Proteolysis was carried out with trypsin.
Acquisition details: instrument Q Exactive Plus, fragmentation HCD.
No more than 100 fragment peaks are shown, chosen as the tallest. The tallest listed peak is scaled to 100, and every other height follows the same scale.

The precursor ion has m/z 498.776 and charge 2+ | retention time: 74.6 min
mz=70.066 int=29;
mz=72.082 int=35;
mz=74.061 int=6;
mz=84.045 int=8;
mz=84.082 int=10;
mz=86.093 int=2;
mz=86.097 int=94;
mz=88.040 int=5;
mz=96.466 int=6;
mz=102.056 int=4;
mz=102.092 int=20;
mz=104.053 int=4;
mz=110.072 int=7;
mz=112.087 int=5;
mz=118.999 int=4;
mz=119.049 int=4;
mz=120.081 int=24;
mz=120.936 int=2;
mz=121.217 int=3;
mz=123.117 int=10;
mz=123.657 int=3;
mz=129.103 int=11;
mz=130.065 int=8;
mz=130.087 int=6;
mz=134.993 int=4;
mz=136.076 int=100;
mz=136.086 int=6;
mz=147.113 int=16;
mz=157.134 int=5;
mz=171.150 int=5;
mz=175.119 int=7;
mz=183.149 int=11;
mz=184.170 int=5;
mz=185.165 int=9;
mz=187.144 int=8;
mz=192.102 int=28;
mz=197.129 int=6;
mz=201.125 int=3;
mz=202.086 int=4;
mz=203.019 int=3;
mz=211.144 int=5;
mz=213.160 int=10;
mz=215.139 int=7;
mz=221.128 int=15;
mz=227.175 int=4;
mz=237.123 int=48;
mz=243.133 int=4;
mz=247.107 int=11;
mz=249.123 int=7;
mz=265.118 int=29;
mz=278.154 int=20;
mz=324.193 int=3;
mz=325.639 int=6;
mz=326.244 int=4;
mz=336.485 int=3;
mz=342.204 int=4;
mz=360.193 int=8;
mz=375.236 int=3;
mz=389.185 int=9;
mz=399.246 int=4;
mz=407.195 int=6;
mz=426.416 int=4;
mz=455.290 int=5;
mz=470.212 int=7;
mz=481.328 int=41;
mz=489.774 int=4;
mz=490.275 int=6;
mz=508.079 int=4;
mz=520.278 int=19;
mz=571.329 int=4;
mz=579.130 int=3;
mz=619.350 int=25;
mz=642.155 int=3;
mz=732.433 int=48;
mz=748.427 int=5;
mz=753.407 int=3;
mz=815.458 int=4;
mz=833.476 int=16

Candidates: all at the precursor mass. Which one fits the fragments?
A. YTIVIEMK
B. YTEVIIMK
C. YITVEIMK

Answer: A

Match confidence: 0.99
Fragment ions:
mz,ion
136.08,imm. Y
86.10,imm. L/I
237.12,a2
732.43,y6
72.08,imm. V
265.12,b2
619.35,y5
278.15,y2
520.28,y4
147.11,y1
833.48,y7
129.10,y1-H2O
247.11,b2-H2O
213.16,internal IV
84.08,imm. K-NH3
185.17,internal IV-CO
389.19,y3-H2O
360.19,b3-H2O
187.14,internal TI-CO
84.05,imm. E-H2O
215.14,internal TI
407.20,y3
74.06,imm. T
130.09,y1-NH3
197.13,internal TI-H2O
455.29,internal IVIE
104.05,imm. M
243.13,internal IE
102.06,imm. E
326.24,internal IVI
489.77,precursor-H2O^2
342.20,internal VIE
324.19,internal VIE-H2O